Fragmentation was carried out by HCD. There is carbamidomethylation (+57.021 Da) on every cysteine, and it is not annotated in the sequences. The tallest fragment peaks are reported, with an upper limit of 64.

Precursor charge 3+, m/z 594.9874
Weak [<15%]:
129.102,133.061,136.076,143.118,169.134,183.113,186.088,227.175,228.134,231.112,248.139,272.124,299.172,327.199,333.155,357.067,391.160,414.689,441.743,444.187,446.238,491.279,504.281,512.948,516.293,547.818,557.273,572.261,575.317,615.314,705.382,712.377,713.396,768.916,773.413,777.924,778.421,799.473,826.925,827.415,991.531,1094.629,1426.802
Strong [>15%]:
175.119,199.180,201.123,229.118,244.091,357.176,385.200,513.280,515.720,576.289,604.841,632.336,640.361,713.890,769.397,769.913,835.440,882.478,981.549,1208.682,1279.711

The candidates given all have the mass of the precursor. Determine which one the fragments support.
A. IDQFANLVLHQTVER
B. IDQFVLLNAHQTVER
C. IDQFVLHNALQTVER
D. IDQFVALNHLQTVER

Option A, IDQFANLVLHQTVER. Matched b and y ions stand at 20 for A, 13 for B, 11 for C and 13 for D.

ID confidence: 99%
Fragment annotation: 175.12 -> y1, 186.09 -> internal-AN, 201.12 -> a2, 228.13 -> internal-NL, 229.12 -> b2, 244.09 -> internal-DQ, 299.17 -> internal-ANL, 333.16 -> internal-FAN, 357.18 -> b3, 385.20 -> y6(2+), 391.16 -> internal-DQF, 441.74 -> y7(2+), 446.24 -> internal-FANL, 491.28 -> y8(2+), 504.28 -> y4, 547.82 -> y9(2+), 557.27 -> b5-H2O, 604.84 -> y10(2+), 615.31 -> y5-NH3, 632.34 -> y5, 640.36 -> y11(2+), 705.38 -> y12-NH3(2+), 713.89 -> y12(2+), 768.92 -> y13-H2O(2+), 769.40 -> y6, 777.92 -> y13(2+), 826.93 -> y14-NH3(2+), 835.44 -> y14(2+), 882.48 -> y7, 981.55 -> y8, 1094.63 -> y9, 1208.68 -> y10, 1279.71 -> y11